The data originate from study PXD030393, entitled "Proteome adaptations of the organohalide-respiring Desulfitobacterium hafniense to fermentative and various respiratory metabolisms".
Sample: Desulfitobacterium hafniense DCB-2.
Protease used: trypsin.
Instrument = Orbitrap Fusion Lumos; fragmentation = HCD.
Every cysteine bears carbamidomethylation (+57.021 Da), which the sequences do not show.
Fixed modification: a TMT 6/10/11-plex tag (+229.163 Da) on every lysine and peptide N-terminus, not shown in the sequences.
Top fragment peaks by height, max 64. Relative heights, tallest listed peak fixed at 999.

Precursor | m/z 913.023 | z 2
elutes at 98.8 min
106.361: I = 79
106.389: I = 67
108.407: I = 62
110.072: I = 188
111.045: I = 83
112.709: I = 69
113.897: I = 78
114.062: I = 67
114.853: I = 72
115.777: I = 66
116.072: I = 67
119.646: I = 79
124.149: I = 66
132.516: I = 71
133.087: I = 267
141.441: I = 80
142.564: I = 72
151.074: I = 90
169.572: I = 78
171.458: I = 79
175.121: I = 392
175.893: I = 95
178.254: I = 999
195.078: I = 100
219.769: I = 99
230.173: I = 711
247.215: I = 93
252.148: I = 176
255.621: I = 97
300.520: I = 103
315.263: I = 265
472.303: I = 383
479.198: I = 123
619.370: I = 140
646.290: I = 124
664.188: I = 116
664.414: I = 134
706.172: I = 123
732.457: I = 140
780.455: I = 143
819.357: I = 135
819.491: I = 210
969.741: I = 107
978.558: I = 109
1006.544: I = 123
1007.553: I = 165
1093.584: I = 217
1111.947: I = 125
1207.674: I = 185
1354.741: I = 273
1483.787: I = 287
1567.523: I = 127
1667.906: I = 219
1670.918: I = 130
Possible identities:
1. IEFLSPENLQIHR 99%
Modifications: only the fixed ones; Molecular formula: C80[13C]4H134N21[15N]O23; Calculated mass: 1824.0097 Da; Intensity explained: 33%; Bonds covered: 6 of 12; Protein's organism: Desulfitobacterium hafniense
Annotated peaks: 110.072 (imm. H) | 175.121 (y1) | 230.173 (cleaved tag) | 315.263 (a1) | 472.303 (b2) | 619.370 (b3) | 732.457 (b4) | 780.455 (y6) | 819.491 (b5) | 1006.544 (y8) | 1093.584 (y9)